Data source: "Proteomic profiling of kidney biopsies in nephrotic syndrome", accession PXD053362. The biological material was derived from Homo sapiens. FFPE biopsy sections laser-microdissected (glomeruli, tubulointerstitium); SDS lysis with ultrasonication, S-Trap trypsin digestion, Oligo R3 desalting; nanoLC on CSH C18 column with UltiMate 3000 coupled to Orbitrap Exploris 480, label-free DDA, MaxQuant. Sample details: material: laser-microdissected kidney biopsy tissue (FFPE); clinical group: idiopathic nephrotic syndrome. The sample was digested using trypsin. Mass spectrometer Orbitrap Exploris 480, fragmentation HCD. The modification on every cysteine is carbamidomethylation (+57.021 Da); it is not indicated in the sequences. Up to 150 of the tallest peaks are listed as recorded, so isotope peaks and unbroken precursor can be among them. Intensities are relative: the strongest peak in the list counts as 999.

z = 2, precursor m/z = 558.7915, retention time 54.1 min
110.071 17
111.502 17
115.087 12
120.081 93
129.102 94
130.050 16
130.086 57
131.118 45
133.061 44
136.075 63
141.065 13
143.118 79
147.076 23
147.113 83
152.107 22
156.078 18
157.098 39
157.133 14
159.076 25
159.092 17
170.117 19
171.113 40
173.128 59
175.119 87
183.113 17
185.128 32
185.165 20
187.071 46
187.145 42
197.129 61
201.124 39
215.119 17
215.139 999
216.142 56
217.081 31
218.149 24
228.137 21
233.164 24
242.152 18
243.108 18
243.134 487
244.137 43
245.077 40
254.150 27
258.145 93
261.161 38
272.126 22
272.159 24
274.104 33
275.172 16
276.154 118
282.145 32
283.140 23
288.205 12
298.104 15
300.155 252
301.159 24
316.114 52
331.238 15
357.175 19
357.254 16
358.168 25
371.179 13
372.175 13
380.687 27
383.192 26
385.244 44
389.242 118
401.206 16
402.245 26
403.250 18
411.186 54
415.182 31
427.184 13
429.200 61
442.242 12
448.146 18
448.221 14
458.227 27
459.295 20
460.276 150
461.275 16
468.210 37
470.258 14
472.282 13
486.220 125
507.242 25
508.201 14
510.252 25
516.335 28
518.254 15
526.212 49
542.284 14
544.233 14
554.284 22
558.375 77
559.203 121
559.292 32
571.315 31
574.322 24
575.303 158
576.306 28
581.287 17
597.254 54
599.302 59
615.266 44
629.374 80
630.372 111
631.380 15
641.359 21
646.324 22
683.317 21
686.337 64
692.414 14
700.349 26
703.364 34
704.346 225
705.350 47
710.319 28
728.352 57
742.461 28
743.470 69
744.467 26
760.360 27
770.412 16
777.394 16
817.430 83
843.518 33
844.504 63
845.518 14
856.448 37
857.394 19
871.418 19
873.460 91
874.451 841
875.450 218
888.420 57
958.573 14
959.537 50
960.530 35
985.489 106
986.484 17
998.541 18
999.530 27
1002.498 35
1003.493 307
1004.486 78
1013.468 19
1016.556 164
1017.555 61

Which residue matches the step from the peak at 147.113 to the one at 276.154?
The gap is 129.041, which matches glutamine (Q) with deamidation, residue mass 129.043.

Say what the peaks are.
y1+ +K = 147.113 | y2+ +Q(deam) = 276.154 | y3+ +L = 389.242 | y4+ +A = 460.276 | y5+ +D = 575.303 | y6+ +E = 704.346 | y7+ +L = 817.430 | y8+ +G = 874.451 | y9+ +E = 1003.493 | b2+ +LE = 243.134 | b3+ +G = 300.155 | b5+ +LE = 542.284 | b7+ +DA = 728.352 | y1-H2O+ = 129.102 | y1-NH3+ = 130.086 | y2-H2O+ = 258.145 | y6-H2O+ = 686.337 | y8-H2O+ = 856.448 | y9-H2O+ = 985.489 | b3-H2O+ = 282.145 | a2+ = 215.139 | a3+ = 272.159 | a7+ = 700.349 | int. GL-CO = 143.118 | int. AL-CO = 157.133 | int. EG-CO = 159.076 | int. GL = 171.113 | int. AL = 185.128 | int. EG = 187.071 | int. ED-CO = 217.081 | int. ED = 245.077 | int. EDA-H2O = 298.104 | int. EDA = 316.114 | int. GLED = 415.182 | int. EGLE = 429.200 | a2+ 13C = 216.142 | b2+ 13C = 244.137 | b3+ 13C = 301.159 | y4+ 13C = 461.275 | y5+ 13C = 576.306 | y6+ 13C = 705.350 | y8+ 13C = 875.450 | y9-H2O+ 13C = 986.484

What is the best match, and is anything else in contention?
- LEGLEDALQ(deam)K	99%